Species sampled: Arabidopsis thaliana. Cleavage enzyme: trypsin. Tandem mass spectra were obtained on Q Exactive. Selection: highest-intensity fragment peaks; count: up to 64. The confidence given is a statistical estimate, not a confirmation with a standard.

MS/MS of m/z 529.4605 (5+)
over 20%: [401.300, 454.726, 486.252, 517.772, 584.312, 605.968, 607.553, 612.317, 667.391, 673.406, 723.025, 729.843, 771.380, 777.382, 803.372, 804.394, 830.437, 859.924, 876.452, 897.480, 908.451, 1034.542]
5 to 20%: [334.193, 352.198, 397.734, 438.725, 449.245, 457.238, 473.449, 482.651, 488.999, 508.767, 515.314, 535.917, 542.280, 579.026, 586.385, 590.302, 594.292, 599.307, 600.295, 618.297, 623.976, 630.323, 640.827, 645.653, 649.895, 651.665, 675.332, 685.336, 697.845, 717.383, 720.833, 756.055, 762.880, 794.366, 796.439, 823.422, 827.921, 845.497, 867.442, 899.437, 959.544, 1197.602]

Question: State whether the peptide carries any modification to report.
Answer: Yes, the peptide is modified: oxidation on M12.

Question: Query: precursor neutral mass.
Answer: In daltons, 2642.266, from (m/z − 1.00728) × 5.

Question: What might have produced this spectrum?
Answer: ESPYLTHPIFNM[+15.9949]YHTEHELLR (secure)

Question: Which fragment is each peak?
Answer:
667.391,y5
334.193,y5 2+
796.439,y6 +E
897.480,y7 +T
449.245,y7 2+
1034.542,y8 +H
517.772,y8 2+
1197.602,y9 +Y
599.307,y9 2+
729.843,y11 2+ +NM[+15.9949]
803.372,y12 2+ +F
535.917,y12 3+
859.924,y13 2+ +I
908.451,y14 2+ +P
605.968,y14 3+
651.665,y15 3+ +H
685.336,y16 3+ +T
723.025,y17 3+ +L
777.382,y18 3+ +Y
508.767,y8-H2O 2+
590.302,y9-H2O 2+
697.845,y11-CH4SO 2+
720.833,y11-H2O 2+
771.380,y12-CH4SO 2+
794.366,y12-H2O 2+
827.921,y13-CH4SO 2+
876.452,y14-CH4SO 2+
899.437,y14-H2O 2+
352.198,int LTH
612.317,int PYLTH

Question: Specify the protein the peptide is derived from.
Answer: Glycine dehydrogenase (decarboxylating) 1, mitochondrial (GLDP1, Q94B78), residues 536 to 556 (shared; other genes: 7).

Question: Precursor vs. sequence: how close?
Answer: Expected m/z 529.4590; deviation +2.8 ppm.